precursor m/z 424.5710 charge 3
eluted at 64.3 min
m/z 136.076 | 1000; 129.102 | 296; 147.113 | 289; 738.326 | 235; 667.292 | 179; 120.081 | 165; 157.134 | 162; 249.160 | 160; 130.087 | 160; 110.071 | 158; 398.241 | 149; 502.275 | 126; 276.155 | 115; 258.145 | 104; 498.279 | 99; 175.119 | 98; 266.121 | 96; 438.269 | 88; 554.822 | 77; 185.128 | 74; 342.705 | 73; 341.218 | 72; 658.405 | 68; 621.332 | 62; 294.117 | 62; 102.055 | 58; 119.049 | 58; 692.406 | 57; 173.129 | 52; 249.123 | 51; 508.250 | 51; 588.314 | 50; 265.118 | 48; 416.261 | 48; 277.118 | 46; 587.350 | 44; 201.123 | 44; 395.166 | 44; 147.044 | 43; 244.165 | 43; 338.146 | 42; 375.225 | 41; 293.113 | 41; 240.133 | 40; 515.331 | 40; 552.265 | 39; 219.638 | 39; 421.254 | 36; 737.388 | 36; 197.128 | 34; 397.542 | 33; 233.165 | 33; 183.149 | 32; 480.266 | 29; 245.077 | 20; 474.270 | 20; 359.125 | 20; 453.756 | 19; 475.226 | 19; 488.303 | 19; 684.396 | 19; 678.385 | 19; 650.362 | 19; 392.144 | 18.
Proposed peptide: YLAEHGIIVEK (prob. 99%)
Modified residues: none
Chemical formula: C59H94N14O17
Monoisotopic mass: 1270.6921 Da
Explained intensity: 57%
Precursor neutral mass: 1270.691 Da
Marked peaks: 102.055 = imm(E); 110.071 = imm(H); 129.102 = y1-H2O; 130.087 = y1-NH3; 136.076 = imm(Y); 147.113 = y1; 157.134 = internal LA-CO; 185.128 = internal LA; 249.160 = a2; 258.145 = y2-H2O; 276.155 = y2; 338.146 = internal AEH; 375.225 = y3; 395.166 = internal AEHG; 398.241 = y7^2; 421.254 = internal HGII; 453.756 = y8-H2O^2; 488.303 = y4; 498.279 = y9^2; 554.822 = y10^2; 658.405 = y6

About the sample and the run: The proteins underwent trypsin digestion. Run on Q Exactive HF, fragmented with HCD.